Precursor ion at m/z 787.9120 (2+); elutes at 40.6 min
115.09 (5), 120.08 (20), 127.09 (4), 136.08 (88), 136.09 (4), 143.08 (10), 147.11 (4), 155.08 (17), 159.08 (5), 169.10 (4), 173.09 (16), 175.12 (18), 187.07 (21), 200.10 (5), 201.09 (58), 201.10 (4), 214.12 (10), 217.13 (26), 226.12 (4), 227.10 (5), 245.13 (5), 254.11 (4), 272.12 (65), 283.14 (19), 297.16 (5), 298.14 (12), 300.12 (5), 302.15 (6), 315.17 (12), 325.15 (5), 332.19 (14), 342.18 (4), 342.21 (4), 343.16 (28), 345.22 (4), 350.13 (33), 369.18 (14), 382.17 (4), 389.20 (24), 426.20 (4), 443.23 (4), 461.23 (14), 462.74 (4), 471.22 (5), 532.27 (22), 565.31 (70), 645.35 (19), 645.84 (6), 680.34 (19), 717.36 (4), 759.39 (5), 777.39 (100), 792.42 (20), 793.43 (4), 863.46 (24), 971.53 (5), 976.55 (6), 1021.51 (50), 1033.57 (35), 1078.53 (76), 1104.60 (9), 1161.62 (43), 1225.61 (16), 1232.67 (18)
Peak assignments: y1 at 147.11 | y3 at 332.19 | y4 at 461.23 | y5 at 532.27 | y6 at 645.35 | y7 at 792.42 | y8 at 863.46 | y9 at 976.55 | y10 at 1033.57 | y11 at 1104.60 | y12 at 1161.62 | y13 at 1232.67 | b2 at 201.09 | b3 at 272.12 | b4 at 343.16 | b6 at 471.22 | y3-NH3 at 315.17 | y4-H2O at 443.23 | b3-H2O at 254.11 | b4-H2O at 325.15 | b14-H2O at 1225.61 | a2 at 173.09 | int AAG at 200.10 | int AAA at 214.12 | Imm-F at 120.08
Peptide matches:
- AEAAAGAGLAFLAENAK (confidence 99%)
Modifications: none; Calculated monoisotopic mass: 1573.8100 Da; Precursor neutral mass: 1573.809 Da; Stretches of unproven order: A1-E2, N15-A16

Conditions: Protein cleavage by trypsin. MS used: Q Exactive.